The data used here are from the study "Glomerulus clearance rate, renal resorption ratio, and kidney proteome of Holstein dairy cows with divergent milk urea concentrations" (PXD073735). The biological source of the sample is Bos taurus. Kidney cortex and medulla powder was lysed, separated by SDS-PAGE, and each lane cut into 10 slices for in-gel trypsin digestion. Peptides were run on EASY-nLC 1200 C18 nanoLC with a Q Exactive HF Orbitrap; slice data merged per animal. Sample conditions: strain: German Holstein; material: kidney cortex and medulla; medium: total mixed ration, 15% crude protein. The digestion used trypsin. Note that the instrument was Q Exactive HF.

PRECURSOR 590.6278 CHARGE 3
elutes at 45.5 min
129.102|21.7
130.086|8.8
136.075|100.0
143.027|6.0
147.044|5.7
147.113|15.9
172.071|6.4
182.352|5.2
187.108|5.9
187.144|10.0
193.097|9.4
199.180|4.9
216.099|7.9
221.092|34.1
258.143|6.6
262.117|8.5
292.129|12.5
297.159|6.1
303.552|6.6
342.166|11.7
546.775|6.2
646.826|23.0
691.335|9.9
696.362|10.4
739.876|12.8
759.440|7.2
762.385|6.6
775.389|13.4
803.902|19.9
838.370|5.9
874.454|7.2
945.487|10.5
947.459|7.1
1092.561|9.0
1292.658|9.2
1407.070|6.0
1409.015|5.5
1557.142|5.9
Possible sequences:
  YGASVGE[Methyl]FADKLNEQK | 85%
  anything else | 15%
Modifications: methylation on E7
Mass error: -0.9 ppm
Cleavages seen: 10 of 15
Measured neutral mass: 1768.862 Da
Interpreted peaks: 129.102 is y1-H2O, 130.086 is y1-NH3, 136.075 is Y immonium, 147.113 is y1, 187.108 is SV internal, 193.097 is a2, 216.099 is GAS internal, 221.092 is b2, 258.143 is y2-NH3, 292.129 is b3, 646.826 is y11^2, 696.362 is y12^2, 739.876 is y13^2, 759.440 is y6, 775.389 is y14^2, 803.902 is y15^2, 874.454 is y7, 945.487 is y8, 1092.561 is y9, 1292.658 is y11